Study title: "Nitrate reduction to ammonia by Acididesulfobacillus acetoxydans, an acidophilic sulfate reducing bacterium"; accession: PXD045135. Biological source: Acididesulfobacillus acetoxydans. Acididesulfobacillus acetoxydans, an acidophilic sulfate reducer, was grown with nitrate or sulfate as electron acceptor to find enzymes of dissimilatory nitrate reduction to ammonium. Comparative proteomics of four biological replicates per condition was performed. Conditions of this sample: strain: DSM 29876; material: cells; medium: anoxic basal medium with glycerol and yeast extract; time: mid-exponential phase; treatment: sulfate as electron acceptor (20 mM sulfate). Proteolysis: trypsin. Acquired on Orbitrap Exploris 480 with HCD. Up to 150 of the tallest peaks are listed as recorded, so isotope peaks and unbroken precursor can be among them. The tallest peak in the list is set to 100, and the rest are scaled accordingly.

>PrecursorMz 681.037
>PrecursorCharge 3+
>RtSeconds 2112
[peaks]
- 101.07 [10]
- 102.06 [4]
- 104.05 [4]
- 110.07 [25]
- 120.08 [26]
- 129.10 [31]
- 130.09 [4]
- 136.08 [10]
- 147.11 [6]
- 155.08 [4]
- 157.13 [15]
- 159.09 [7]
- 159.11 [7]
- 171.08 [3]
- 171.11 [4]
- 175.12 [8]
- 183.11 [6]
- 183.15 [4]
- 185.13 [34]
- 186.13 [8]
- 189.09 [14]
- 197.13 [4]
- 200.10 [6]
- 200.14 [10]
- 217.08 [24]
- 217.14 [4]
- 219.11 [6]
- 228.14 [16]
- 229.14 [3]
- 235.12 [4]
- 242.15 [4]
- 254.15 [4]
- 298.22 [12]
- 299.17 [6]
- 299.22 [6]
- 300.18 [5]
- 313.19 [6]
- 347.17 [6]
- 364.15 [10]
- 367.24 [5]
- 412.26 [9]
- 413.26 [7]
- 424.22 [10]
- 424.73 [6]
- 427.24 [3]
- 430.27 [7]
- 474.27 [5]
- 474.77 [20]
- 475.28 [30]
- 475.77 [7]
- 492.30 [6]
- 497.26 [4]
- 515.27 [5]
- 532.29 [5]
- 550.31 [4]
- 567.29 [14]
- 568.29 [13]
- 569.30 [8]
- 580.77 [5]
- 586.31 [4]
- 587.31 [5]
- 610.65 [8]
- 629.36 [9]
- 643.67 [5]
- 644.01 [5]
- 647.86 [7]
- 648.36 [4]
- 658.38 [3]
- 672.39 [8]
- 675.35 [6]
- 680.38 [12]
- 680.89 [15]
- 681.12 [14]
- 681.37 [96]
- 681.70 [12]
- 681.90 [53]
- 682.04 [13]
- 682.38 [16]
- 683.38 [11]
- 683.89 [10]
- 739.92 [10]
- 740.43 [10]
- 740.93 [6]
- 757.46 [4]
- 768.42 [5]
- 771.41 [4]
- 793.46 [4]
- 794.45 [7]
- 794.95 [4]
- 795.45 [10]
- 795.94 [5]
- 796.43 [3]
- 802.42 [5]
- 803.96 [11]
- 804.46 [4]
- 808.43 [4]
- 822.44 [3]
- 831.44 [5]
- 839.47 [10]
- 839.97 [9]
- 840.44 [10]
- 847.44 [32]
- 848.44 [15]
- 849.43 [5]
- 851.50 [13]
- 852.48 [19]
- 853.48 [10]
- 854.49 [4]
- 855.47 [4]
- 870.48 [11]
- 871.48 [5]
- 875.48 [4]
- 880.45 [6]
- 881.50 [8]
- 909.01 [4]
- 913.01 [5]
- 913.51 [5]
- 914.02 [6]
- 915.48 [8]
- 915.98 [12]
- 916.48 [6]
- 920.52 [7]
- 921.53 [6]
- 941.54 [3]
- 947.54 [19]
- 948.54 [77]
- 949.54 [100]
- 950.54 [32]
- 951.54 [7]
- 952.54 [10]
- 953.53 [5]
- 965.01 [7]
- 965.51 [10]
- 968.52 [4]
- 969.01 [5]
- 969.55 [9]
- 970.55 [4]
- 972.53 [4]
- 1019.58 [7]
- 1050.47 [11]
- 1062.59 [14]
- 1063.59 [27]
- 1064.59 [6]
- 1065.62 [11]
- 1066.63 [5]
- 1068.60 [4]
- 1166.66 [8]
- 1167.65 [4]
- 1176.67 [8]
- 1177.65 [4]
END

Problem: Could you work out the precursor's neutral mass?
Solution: 2040.089 Da, found by subtracting 1.00728 from the m/z and multiplying the difference by 3.

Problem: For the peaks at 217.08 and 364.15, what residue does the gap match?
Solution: The interval measures 147.07 and matches phenylalanine (F), residue mass 147.07.

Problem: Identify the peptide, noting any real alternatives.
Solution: SEFAQLAQFVYKGAAPSVK - 0.99

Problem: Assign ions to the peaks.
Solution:
101.07	immonium Q
102.06	immonium E
120.08	immonium F
129.10	y1-H2O+
130.09	y1-NH3+
136.08	immonium Y
147.11	y1+
189.09	a2+
217.08	b2+
242.15	y5-H2O++
364.15	b3+
412.26	y4-H2O+
430.27	y4+
629.36	y7+
647.86	y12++
648.36	y12++ isotope
675.35	p-NH3+++
739.92	y14++
740.43	y8-NH3+
757.46	y8+
795.45	y15-NH3++
803.96	y15++
804.46	y15++ isotope
839.47	y16++
839.97	y16++ isotope
913.01	y17++
913.51	y17++ isotope
920.52	y9+
921.53	y9+ isotope
968.52	y18-H2O++
1019.58	y10+
1166.66	y11+
Likely co-fragmented peptide: LALNPGLIASFSR, charge 2, m/z 679.90; its peaks: y1+ 175.12, b2+ 185.13, b3+ 298.22, y5+ 567.29, y6+ 680.38, y7+ 793.46, y9+ 947.54